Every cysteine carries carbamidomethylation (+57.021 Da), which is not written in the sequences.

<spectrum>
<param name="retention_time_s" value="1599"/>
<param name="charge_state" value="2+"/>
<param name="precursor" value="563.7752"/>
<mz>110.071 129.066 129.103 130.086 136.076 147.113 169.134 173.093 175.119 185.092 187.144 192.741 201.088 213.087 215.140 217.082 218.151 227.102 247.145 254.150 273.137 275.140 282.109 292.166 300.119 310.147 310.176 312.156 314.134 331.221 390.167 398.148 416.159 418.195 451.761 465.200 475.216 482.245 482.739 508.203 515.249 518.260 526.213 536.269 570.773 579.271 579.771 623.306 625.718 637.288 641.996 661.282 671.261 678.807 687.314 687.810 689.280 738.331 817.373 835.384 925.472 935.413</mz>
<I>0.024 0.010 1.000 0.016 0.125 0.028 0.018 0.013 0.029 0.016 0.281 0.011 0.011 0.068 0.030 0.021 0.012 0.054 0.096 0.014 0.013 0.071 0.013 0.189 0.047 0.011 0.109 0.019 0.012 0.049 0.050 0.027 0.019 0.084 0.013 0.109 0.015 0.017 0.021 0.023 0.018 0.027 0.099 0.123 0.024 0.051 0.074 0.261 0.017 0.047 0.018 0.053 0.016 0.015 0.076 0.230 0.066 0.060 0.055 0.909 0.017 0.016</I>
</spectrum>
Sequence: YKPDSPEYK (prob. 99%)
Modified residues: none; Elemental formula: C52H75N11O17; Bond coverage: 7 of 8; Taxon: Homo sapiens; Neutral mass: 1125.536 Da; Residues the ladder does not order: P6-E7
Identified fragments:
129.103 y1-H2O
835.384 y7
623.306 y5
292.166 b2
136.076 Y immonium
536.269 y4
310.176 y2
526.213 internal PDSPE
418.195 y7 2+
275.140 b2-NH3
213.087 internal PD
689.280 internal PDSPEY
738.331 y6
817.373 b7
227.102 internal PE
390.167 internal PEY
300.119 internal PDS
147.113 y1
518.260 y4-H2O
312.156 y5 2+
482.245 y8 2+
185.092 internal SP
130.086 y1-NH3
282.109 internal PDS-H2O
314.134 internal SPE

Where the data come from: Derived from Homo sapiens. Frag. method: HCD.